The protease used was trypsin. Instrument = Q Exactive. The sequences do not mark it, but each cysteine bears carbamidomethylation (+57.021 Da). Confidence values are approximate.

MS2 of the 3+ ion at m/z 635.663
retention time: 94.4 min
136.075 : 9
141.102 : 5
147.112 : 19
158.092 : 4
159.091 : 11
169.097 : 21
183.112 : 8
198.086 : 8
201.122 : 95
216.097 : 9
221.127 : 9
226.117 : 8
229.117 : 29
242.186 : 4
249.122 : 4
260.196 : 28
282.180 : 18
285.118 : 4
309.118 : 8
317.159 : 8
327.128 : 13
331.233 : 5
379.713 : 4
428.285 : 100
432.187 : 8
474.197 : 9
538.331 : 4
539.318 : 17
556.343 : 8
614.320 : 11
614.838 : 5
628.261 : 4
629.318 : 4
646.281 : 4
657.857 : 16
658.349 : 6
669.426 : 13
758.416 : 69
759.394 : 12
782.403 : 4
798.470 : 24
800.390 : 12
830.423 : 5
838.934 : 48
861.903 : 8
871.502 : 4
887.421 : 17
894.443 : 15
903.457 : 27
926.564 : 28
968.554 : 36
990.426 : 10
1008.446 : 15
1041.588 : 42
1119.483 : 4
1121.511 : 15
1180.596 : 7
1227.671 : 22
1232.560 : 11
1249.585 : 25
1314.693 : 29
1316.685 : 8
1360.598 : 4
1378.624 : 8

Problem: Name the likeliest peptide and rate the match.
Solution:
- VEGGTFSWDKELQPALK | 0.99

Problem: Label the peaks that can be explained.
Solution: 141.102 [int. PA-CO], 147.112 [y1], 159.091 [immonium W], 169.097 [int. PA], 198.086 [int. GGT-H2O], 201.122 [a2], 216.097 [int. GGT], 221.127 [int. TF-CO], 226.117 [int. QP], 229.117 [b2], 242.186 [y2-H2O], 249.122 [int. TF], 260.196 [y2], 282.180 [int. PAL], 331.233 [y3], 428.285 [y4], 539.318 [y5-NH3], 556.343 [y5], 657.857 [y11++], 669.426 [y6], 798.470 [y7], 830.423 [y15-NH3++], 838.934 [y15++], 894.443 [y16-H2O++], 903.457 [y16++], 926.564 [y8], 1041.588 [y9], 1227.671 [y10], 1314.693 [y11]

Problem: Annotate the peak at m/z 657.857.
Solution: m/z 657.857 is labelled y11++, which refers to the last 11 residues (SWDKELQPALK), charge 2+.

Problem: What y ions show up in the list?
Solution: y1, y2, y3, y4, y5, y6, y7, y8, y9, y10, y11, y15 and y16.

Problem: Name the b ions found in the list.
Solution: b2.